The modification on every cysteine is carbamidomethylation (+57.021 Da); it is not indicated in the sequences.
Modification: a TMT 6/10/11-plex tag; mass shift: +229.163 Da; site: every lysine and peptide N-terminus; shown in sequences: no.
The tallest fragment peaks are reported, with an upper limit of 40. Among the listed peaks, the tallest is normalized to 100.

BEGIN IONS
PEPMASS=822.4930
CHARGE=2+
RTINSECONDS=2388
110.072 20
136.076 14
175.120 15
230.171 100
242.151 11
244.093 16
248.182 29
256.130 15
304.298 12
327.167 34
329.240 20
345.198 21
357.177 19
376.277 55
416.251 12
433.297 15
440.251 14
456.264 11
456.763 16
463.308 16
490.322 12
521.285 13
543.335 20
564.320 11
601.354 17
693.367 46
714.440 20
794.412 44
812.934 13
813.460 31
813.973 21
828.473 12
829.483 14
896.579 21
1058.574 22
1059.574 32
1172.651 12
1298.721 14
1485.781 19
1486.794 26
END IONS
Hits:
1. VVDNEGALQLK, fairly confident, 90%
Theoretical neutral mass: 1642.9660 Da
Precursor error: +3.3 ppm
Intensity explained: 26%
Observed mass: 1642.971 Da
Ions assigned: 230.171: cleaved tag, 329.240: b1+, 376.277: y1+, 543.335: b3+, 813.973: precursor-NH3++, 1298.721: y10-NH3+

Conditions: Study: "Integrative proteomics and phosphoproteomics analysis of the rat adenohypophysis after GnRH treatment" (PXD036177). In terms of species, the sample is from Rattus norvegicus. The sample: material: adenohypophysis; multiplexed conditions: negative control and GnRH (gonadorelin) treated. enzyme=trypsin. For these measurements the instrument was Q Exactive HF and fragmentation was done by HCD.